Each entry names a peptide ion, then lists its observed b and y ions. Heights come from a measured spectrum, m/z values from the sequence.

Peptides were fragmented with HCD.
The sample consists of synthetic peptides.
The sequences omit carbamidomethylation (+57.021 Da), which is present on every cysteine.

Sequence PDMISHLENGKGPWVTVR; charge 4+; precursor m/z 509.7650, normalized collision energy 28
175.119=11.1 <y1>
213.087=33.3 <b2>
274.187=5.6 <y2>
341.155=33.3 <b6(2+)>
344.127=11.1 <b3>
375.235=19.4 <y3>
379.221=19.4 <y6(2+)>
397.697=8.3 <b7(2+)>
407.732=8.3 <y7(2+)>
462.218=5.6 <b8(2+)>
474.303=25.0 <y4>
498.272=19.4 <y13(3+)>
500.290=11.1 <y9(2+)>
521.586=5.6 <b14(3+)>
527.283=19.4 <y14(3+)>
544.244=5.6 <b5>
557.312=19.4 <y10(2+)>
564.978=22.2 <y15(3+)>
608.658=61.1 <y16(3+)>
621.833=36.1 <y11(2+)>
647.000=100.0 <y17(3+)>
660.383=19.4 <y5>
678.375=41.7 <y12(2+)>
681.302=13.9 <b6>
746.905=8.3 <y13(2+)>
757.436=16.7 <y6>
790.421=27.8 <y14(2+)>
814.457=38.9 <y7>
846.963=8.3 <y15(2+)>

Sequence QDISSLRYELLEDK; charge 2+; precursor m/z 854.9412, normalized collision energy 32
147.113=54.0 <y1>
244.093=45.0 <b2>
262.140=100.0 <y2>
357.177=16.0 <b3>
391.182=33.0 <y3>
504.266=27.0 <y4>
546.770=7.0 <b9(2+)>
617.350=19.0 <y5>
676.856=11.0 <y11(2+)>
733.398=57.0 <y12(2+)>
800.426=8.0 <b7>
963.489=8.0 <b8>
1092.532=39.0 <b9>
1205.616=27.0 <b10>
1318.700=34.0 <b11>
1352.706=27.0 <y11>
1447.743=42.0 <b12>
1465.790=14.0 <y12>
1562.770=32.0 <b13>
1580.817=11.0 <y13>

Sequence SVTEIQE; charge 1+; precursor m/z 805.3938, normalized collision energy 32
187.108=52.8 <b2>
276.119=41.7 <y2>
288.155=43.1 <b3>
389.203=41.7 <y3>
417.198=100.0 <b4>
530.282=19.4 <b5>

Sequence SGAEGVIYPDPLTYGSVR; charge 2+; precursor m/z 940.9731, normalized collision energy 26
216.098=2.0 <b3>
345.140=6.0 <b4>
402.162=7.0 <b5>
418.241=4.0 <y4>
501.230=40.0 <b6>
552.788=3.0 <y10(2+)>
581.304=3.0 <y5>
614.314=29.0 <b7>
634.320=5.0 <y11(2+)>
682.352=3.0 <y6>
777.378=25.0 <b8>
892.489=28.0 <y8>
989.457=1.0 <b10>
1007.516=4.0 <y9>
1104.568=100.0 <y10>
1267.632=63.0 <y11>
1380.716=43.0 <y12>
1479.784=3.0 <y13>
1536.806=3.0 <y14>

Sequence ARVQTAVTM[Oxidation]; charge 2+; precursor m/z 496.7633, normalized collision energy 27
166.053=67.0 <y1>
267.101=79.0 <y2>
314.182=2.0 <b6(2+)>
363.716=1.0 <b7(2+)>
366.169=4.0 <y3>
414.240=6.0 <b8(2+)>
455.272=5.0 <b4>
556.320=5.0 <b5>
627.357=25.0 <b6>
726.426=100.0 <b7>
827.473=46.0 <b8>

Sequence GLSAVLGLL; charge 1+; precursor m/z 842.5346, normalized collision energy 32
171.113=30.8 <b2>
245.186=32.7 <y2>
258.145=36.5 <b3>
302.207=7.7 <y3>
329.182=50.0 <b4>
428.250=100.0 <b5>
541.334=19.2 <b6>
598.356=59.6 <b7>
711.440=19.2 <b8>

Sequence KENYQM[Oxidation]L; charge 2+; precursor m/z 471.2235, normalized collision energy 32
132.102=60.0 <y1>
258.145=12.0 <b2>
268.129=10.0 <b4(2+)>
279.137=89.0 <y2>
332.158=40.0 <b5(2+)>
372.188=42.0 <b3>
405.676=19.0 <b6(2+)>
535.251=83.0 <b4>
663.310=100.0 <b5>
810.345=26.0 <b6>

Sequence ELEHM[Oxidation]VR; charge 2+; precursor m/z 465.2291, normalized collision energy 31
175.119=46.7 <y1>
243.134=40.0 <b2>
274.187=43.3 <y2>
279.644=86.7 <y4(2+)>
344.166=26.7 <y5(2+)>
400.708=46.7 <y6(2+)>
421.223=63.3 <y3>
509.235=6.7 <b4>
558.282=96.7 <y4>
687.324=100.0 <y5>
800.408=3.3 <y6>